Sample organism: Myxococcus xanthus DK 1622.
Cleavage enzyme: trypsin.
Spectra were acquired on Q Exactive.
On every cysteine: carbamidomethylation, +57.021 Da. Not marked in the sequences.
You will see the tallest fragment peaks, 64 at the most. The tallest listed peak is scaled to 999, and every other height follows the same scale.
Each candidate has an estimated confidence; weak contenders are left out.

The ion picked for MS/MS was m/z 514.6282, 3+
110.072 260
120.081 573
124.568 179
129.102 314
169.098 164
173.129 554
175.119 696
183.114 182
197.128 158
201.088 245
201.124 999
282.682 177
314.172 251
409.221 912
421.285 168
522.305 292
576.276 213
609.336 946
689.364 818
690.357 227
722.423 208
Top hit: EVVEHLLISLFSR (prob. 90%)
Monoisotopic mass: 1540.8613 Da
Cleavages seen: 5 of 12
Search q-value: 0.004
From protein: ATPase, AAA family (MXAN_6610, Q1CXZ5)
Protein's organism: Myxococcus xanthus
Measured neutral mass: 1540.863 Da
Order not shown by the fragments: E1-L7, F11-S12
Ions assigned: 110.072 imm. H, 120.081 imm. F, 175.119 y1, 201.124 a2, 409.221 y3, 522.305 y4, 576.276 b5-18, 609.336 y5, 689.364 b6-18, 722.423 y6